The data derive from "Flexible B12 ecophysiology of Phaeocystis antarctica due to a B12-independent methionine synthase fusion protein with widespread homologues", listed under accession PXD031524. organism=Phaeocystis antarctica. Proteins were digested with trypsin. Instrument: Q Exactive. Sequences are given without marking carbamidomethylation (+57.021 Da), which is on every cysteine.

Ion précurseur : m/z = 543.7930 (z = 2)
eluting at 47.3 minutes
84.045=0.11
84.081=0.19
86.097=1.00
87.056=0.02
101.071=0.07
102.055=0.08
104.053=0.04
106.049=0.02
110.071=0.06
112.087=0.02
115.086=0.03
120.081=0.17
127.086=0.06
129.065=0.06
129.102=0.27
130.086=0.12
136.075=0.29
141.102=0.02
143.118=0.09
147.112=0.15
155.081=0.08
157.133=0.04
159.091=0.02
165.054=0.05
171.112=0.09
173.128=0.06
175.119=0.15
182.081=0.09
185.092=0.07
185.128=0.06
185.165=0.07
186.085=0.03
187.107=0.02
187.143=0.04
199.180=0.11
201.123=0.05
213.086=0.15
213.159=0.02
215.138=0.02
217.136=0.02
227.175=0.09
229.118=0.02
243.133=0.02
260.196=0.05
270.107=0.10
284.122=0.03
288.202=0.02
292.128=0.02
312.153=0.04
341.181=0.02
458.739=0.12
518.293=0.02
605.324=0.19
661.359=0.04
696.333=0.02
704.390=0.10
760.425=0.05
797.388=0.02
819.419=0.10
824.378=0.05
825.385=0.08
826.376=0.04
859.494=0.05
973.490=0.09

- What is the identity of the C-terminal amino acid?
  Residue: arginine (R).

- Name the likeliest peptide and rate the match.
  1. IGPDVSELTR: near certain

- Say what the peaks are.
  86.097  imm. L/I
605.324  y5
175.119  y1
458.739  y8^2
84.045  imm. E-H2O
704.390  y6
819.419  y7
270.107  GPD internal
171.112  b2
143.118  a2
973.490  y9
102.055  imm. E
312.153  PDV internal
518.293  y4
112.087  imm. R-NH3